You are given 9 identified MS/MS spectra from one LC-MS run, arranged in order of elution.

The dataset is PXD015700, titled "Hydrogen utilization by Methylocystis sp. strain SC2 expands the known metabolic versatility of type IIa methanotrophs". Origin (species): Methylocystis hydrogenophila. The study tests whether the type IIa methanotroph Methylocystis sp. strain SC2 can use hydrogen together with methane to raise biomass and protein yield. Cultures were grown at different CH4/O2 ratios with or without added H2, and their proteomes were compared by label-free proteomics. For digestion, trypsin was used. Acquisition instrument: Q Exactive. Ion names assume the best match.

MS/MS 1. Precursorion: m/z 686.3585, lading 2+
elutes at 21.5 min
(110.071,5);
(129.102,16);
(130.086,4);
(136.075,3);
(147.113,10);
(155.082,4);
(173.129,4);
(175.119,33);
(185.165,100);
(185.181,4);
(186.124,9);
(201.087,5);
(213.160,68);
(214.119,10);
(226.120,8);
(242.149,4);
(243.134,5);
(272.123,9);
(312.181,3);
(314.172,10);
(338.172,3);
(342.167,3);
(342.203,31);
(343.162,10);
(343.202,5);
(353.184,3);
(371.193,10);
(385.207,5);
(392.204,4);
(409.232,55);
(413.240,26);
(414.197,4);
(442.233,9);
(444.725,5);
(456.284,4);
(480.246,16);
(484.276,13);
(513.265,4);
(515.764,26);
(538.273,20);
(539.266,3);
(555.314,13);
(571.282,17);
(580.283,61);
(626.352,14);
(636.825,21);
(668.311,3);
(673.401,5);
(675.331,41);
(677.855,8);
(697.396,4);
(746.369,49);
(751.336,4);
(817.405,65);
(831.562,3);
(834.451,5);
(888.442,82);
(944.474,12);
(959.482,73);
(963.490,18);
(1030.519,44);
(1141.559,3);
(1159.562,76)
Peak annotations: y1 = 175.119 | y2 = 312.181 | y3 = 409.232 | y4 = 538.273 | y5 = 675.331 | y6 = 746.369 | y7 = 817.405 | y8 = 888.442 | y8 2+ = 444.725 | y9 = 959.482 | y9 2+ = 480.246 | y10 = 1030.519 | y10 2+ = 515.764 | y11 = 1159.562 | y11 2+ = 580.283 | y12 2+ = 636.825 | b2 = 213.160 | b3 = 342.203 | b4 = 413.240 | b5 = 484.276 | b6 = 555.314 | b7 = 626.352 | b8 = 697.396 | b9 = 834.451 | b10 = 963.490 | y3-NH3 = 392.204 | y11-H2O = 1141.559 | y11-H2O 2+ = 571.282 | a2 = 185.165 | a5 = 456.284 | prec-NH3 2+ = 677.855 | int(EA) = 201.087 | int(AAA) = 214.119 | int(IE) = 243.134 | int(EAA) = 272.123 | int(IEA) = 314.172 | int(EAAA) = 343.162 | int(IEAA) = 385.207 | immonium H = 110.071
Interpretation: VIEAAAAAHEPHR
Confidence in the match: 99%
Residues the ladder does not order: none

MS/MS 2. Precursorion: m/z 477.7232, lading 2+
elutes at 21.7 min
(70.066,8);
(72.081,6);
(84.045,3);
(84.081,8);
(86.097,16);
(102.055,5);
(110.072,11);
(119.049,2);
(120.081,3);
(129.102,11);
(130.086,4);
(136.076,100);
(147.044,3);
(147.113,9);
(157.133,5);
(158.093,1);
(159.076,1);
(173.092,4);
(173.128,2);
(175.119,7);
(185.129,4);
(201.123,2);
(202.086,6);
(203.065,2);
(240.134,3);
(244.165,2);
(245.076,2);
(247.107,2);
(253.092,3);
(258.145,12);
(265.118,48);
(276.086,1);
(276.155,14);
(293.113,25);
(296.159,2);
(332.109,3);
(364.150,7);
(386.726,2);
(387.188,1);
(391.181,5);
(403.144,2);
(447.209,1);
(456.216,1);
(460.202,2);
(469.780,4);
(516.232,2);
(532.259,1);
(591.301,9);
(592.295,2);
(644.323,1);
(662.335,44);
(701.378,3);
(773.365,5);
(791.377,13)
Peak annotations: y1 = 147.113 | y2 = 276.155 | y3 = 391.181 | y5 = 591.301 | y6 = 662.335 | y7 = 791.377 | b2 = 293.113 | b3 = 364.150 | y1-H2O = 129.102 | y1-NH3 = 130.086 | y2-H2O = 258.145 | y4-H2O = 460.202 | y6-H2O = 644.323 | y7-H2O = 773.365 | y7-H2O 2+ = 387.188 | a2 = 265.118 | int(AL-CO) = 157.133 | int(LS-CO) = 173.128 | int(AL) = 185.129 | int(LS) = 201.123 | int(SD) = 203.065 | int(DE) = 245.076 | int(SDE) = 332.109 | immonium E-H2O = 84.045 | immonium K-NH3 = 84.081 | immonium L/I = 86.097 | immonium E = 102.055 | immonium Y = 136.076
Interpretation: YEALSDEK
Confidence in the match: 99%
Residues the ladder does not order: L4-S5

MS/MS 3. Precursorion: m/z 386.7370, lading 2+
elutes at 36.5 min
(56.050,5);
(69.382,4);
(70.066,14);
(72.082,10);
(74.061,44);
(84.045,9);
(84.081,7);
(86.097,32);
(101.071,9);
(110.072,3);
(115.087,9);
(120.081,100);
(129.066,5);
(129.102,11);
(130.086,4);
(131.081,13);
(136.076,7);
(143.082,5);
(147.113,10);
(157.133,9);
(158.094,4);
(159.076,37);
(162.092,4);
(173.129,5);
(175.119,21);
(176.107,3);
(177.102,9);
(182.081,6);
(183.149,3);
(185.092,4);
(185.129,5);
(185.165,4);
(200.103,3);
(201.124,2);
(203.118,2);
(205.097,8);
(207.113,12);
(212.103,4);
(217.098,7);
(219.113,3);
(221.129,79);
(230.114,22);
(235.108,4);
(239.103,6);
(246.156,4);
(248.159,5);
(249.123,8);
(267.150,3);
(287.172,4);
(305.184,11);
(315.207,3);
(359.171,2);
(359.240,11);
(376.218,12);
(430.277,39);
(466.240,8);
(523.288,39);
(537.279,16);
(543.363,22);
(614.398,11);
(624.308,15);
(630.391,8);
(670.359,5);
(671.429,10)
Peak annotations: y1 = 175.119 | y2 = 246.156 | y3 = 359.240 | y4 = 430.277 | y5 = 543.363 | y6 = 614.398 | b2 = 159.076 | b3 = 230.114 | y1-NH3 = 158.094 | b3-H2O = 212.103 | a1 = 74.061 | a2 = 131.081 | immonium L/I = 86.097
Interpretation: TGALALAR
Confidence in the match: 99%
Residues the ladder does not order: T1-G2

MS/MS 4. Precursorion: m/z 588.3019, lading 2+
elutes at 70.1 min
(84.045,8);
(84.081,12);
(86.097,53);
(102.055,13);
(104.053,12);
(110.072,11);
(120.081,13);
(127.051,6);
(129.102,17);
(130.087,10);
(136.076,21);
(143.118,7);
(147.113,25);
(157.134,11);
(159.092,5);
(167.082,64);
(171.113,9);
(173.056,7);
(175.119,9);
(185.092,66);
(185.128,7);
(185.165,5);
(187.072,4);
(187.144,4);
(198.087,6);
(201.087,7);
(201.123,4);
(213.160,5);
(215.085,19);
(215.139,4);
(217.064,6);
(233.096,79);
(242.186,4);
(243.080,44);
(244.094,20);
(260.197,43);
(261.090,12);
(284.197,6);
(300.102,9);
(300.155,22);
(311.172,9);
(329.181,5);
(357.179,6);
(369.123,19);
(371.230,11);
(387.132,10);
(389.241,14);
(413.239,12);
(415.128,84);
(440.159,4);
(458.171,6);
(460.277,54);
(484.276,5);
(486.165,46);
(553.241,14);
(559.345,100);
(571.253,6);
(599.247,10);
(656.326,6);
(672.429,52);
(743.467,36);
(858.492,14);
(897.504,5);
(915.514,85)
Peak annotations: y1 = 147.113 | y2 = 260.197 | y3 = 389.241 | y4 = 460.277 | y5 = 559.345 | y6 = 672.429 | y7 = 743.467 | y8 = 858.492 | y9 = 915.514 | b2 = 261.090 | y1-H2O = 129.102 | y1-NH3 = 130.087 | y2-H2O = 242.186 | y3-H2O = 371.230 | y9-H2O = 897.504 | b2-H2O = 243.080 | b3-H2O = 300.102 | b4-H2O = 415.128 | b5-H2O = 486.165 | b6-H2O = 599.247 | a1 = 102.055 | a2 = 233.096 | int(VA-CO) = 143.118 | int(AI-CO) = 157.134 | int(VA) = 171.113 | int(GD) = 173.056 | int(AI) = 185.128 | int(IV-CO) = 185.165 | int(DA) = 187.072 | int(AE) = 201.087 | int(IV) = 213.160 | int(GDA) = 244.094 | int(AIV) = 284.197 | int(DAI) = 300.155 | int(GDAI) = 357.179 | int(IVAE) = 413.239 | immonium E-H2O = 84.045 | immonium K-NH3 = 84.081 | immonium L/I = 86.097 | immonium M = 104.053
Interpretation: EMGDAIVAELK
Confidence in the match: 99%
Residues the ladder does not order: E1-M2

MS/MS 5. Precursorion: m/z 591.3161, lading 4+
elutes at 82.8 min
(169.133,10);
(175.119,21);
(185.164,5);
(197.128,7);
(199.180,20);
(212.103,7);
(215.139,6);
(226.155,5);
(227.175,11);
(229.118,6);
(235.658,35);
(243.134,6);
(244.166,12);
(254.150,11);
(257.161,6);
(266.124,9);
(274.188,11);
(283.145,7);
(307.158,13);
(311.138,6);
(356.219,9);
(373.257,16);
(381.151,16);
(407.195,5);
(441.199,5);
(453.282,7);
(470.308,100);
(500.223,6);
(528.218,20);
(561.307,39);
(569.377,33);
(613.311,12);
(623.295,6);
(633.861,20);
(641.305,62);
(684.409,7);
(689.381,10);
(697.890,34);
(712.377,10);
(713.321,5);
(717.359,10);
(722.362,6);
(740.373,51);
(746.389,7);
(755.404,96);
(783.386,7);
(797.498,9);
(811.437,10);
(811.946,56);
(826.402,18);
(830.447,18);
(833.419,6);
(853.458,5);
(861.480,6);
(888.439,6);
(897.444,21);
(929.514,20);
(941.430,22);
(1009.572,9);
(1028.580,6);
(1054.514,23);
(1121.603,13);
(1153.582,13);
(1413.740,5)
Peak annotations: y1 = 175.119 | y2 = 274.188 | y3 = 373.257 | y4 = 470.308 | y4 2+ = 235.658 | y5 = 569.377 | y6 = 684.409 | y9 = 1009.572 | y11 2+ = 633.861 | y12 2+ = 697.890 | y13 2+ = 755.404 | y14 2+ = 811.946 | y15 2+ = 861.480 | b3 = 266.124 | b4 = 381.151 | b5 = 528.218 | b6 = 641.305 | b7 = 740.373 | b8 = 853.458 | b14 2+ = 783.386 | b16 2+ = 897.444 | y2-NH3 = 257.161 | y4-NH3 = 453.282 | y12-NH3 2+ = 689.381 | b6-H2O = 623.295 | b7-H2O = 722.362 | b13-NH3 2+ = 717.359 | b16-H2O 2+ = 888.439 | a5 = 500.223 | a6 = 613.311 | a7 = 712.377 | int(VP-CO) = 169.133 | int(VP) = 197.128 | int(LD) = 229.118 | int(PDID) = 441.199
Interpretation: AGHDFLVLDQTRPDIDVPVVR
Confidence in the match: 99%
Residues the ladder does not order: A1-H3, T11-R12, P13-D14

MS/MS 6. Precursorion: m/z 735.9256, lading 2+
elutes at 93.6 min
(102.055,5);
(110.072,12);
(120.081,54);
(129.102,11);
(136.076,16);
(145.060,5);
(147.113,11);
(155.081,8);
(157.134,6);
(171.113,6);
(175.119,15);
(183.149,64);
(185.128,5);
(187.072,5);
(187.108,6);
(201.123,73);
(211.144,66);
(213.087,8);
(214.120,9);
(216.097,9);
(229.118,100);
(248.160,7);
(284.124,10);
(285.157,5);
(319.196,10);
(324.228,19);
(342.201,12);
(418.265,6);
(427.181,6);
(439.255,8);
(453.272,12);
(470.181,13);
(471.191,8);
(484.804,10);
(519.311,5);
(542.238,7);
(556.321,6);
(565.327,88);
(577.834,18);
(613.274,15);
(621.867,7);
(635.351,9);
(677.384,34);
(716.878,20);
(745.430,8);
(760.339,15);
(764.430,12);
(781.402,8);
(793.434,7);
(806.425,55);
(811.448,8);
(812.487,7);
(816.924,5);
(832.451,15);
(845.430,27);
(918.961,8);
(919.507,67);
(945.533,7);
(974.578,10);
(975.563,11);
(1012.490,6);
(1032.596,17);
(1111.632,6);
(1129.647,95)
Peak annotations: y1 = 147.113 | y2 = 248.160 | y3 = 319.196 | y4 = 418.265 | y5 = 519.311 | y7 = 677.384 | y8 = 806.425 | y9 = 919.507 | y10 = 1032.596 | y11 = 1129.647 | y11 2+ = 565.327 | y12 2+ = 621.867 | b2 = 229.118 | b3 = 342.201 | b4 = 439.255 | y1-H2O = 129.102 | y11-H2O = 1111.632 | y11-H2O 2+ = 556.321 | a2 = 201.123 | int(VA) = 171.113 | int(LP-CO) = 183.149 | int(EG) = 187.072 | int(LP) = 211.144 | int(LLP) = 324.228 | int(PLIE) = 453.272 | immonium E = 102.055
Interpretation: DLLPLIEGTTVATK
Confidence in the match: 99%
Residues the ladder does not order: D1-L2, G8-T9

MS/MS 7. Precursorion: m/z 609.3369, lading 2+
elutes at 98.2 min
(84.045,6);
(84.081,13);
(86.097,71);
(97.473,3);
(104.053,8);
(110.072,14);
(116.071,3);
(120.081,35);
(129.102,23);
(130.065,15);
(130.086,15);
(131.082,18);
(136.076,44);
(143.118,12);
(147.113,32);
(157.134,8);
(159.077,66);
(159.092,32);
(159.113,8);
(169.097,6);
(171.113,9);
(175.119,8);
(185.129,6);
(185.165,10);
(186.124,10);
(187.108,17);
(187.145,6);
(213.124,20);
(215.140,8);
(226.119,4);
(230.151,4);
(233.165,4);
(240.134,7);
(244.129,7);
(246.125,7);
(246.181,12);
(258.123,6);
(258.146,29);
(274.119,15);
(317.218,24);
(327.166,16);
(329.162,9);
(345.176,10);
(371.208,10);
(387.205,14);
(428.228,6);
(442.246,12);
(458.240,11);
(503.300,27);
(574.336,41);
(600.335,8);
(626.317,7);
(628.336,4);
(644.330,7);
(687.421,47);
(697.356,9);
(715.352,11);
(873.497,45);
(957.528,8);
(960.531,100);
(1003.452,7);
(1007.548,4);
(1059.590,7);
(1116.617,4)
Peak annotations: y1 = 147.113 | y2 = 246.181 | y3 = 317.218 | y4 = 503.300 | y5 = 574.336 | y6 = 687.421 | y7 = 873.497 | y8 = 960.531 | y9 = 1059.590 | y10 = 1116.617 | b2 = 159.077 | b3 = 258.146 | b4 = 345.176 | y1-H2O = 129.102 | y1-NH3 = 130.086 | b3-H2O = 240.134 | b4-H2O = 327.166 | a2 = 131.082 | a3 = 230.151 | prec-H2O 2+ = 600.335 | int(AV-CO) = 143.118 | int(LA-CO) = 157.134 | int(VS-CO) = 159.113 | int(VS-H2O) = 169.097 | int(AV) = 171.113 | int(LA) = 185.129 | int(VS) = 187.108 | int(GVS-H2O) = 226.119 | int(GVS) = 244.129 | int(SW-CO) = 246.125 | int(AW) = 258.123 | int(SW) = 274.119 | int(AWA) = 329.162 | int(WLA) = 371.208 | int(SWL) = 387.205 | int(AWAV) = 428.228 | int(LAWA) = 442.246 | int(SWLA) = 458.240 | immonium K-NH3 = 84.081 | immonium L/I = 86.097 | immonium W = 159.092
Interpretation: TGVSWLAWAVK
Confidence in the match: 99%
Residues the ladder does not order: none

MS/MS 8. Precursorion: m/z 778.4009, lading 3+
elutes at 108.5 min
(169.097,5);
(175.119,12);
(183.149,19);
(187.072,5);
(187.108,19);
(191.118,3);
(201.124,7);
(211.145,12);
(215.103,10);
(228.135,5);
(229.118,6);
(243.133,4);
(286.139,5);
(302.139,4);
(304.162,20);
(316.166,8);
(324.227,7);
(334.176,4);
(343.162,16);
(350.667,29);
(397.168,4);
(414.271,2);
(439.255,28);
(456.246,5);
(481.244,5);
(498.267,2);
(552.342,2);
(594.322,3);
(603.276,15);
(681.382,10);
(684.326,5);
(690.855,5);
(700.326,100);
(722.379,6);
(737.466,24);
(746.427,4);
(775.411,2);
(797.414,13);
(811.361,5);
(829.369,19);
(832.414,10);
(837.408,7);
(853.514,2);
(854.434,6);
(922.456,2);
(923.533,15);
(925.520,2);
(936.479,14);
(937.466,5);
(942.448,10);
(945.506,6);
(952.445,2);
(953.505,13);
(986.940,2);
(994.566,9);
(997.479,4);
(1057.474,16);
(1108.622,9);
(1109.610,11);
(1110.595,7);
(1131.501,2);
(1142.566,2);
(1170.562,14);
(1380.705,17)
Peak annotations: y1 = 175.119 | y2 = 304.162 | y5 = 603.276 | y5 2+ = 302.139 | y6 = 700.326 | y6 2+ = 350.667 | y7 = 829.369 | y8 = 942.448 | y9 = 1057.474 | y10 = 1170.562 | y12 = 1380.705 | y12 2+ = 690.855 | b2 = 215.103 | b3 = 343.162 | b4 = 456.246 | b7 = 684.326 | b8 = 797.414 | b9 = 854.434 | b10 = 953.505 | y7-H2O = 811.361 | b9-NH3 = 837.408 | b10-NH3 = 936.479 | a2 = 187.108 | int(PI-CO) = 183.149 | int(LD-CO) = 201.124 | int(PI) = 211.145 | int(VQ) = 228.135 | int(LD) = 229.118 | int(LE) = 243.133 | int(PIL) = 324.227 | int(PILD) = 439.255 | int(PILDL) = 552.342 | int(PILDLE) = 681.382
Interpretation: DVQLGGNIGVPILDLEPPSDER
Confidence in the match: 99%
Residues the ladder does not order: D1-V2, G5-N7, P11-I12, P18-D20

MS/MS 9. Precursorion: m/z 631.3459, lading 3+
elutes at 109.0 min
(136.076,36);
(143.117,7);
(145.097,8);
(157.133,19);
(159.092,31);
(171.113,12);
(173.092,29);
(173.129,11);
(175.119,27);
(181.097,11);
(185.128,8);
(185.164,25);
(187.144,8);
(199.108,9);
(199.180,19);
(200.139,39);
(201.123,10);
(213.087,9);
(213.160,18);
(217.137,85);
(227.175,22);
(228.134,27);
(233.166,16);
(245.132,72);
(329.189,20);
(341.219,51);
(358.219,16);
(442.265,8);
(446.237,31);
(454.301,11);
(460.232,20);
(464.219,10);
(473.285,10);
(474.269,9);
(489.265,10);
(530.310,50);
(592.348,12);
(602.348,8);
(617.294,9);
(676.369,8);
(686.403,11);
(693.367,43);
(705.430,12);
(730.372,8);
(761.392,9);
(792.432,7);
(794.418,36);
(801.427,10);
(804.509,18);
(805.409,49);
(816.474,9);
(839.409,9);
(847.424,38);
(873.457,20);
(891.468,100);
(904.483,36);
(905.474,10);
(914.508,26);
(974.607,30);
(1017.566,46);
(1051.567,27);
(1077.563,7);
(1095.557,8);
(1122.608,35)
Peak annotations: y1 = 175.119 | y5 = 473.285 | y6 = 530.310 | y7 = 693.367 | y8 = 794.418 | y9 = 891.468 | y9 2+ = 446.237 | y11 = 1095.557 | b2 = 228.134 | b3 = 341.219 | b4 = 454.301 | y9-H2O = 873.457 | a2 = 200.139 | immonium Y = 136.076
Interpretation: NLLILTEGFPTYGGLAGR
Confidence in the match: 99%
Residues the ladder does not order: N1-L2, L5-E7, G8-F9, G14-G17